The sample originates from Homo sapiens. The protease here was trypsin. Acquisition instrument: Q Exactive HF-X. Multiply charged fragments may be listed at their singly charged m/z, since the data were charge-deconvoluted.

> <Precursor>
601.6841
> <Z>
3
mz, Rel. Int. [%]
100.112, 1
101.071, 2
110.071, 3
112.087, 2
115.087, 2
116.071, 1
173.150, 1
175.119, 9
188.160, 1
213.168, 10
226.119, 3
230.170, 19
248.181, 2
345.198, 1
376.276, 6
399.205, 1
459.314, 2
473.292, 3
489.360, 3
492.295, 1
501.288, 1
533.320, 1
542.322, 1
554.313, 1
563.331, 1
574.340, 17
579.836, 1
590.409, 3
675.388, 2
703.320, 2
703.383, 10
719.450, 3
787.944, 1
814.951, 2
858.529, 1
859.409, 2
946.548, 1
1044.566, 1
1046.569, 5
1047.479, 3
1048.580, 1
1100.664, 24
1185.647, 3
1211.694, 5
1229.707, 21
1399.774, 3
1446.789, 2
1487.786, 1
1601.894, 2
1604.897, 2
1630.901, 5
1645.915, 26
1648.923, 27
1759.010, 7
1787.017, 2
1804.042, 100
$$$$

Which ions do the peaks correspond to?
y1 +K[TMT6plex] 376.276, y2 +L 489.360, y3 +T 590.409, y4 +E 719.450, y7 +PQR 1100.664, y8 +E 1229.707, b2 +TK[TMT6plex] 459.314, b3 +D 574.340, b4 +E 703.383, y5-NH3 858.529, y7-NH3 2+ 542.322, y8-H2O 1211.694, a4 675.388, immonium Q 101.071, immonium R-NH3 112.087, tag ion 230.170

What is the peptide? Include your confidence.
TK[TMT6plex]DEPQRETLK[TMT6plex] (confidence 0.99)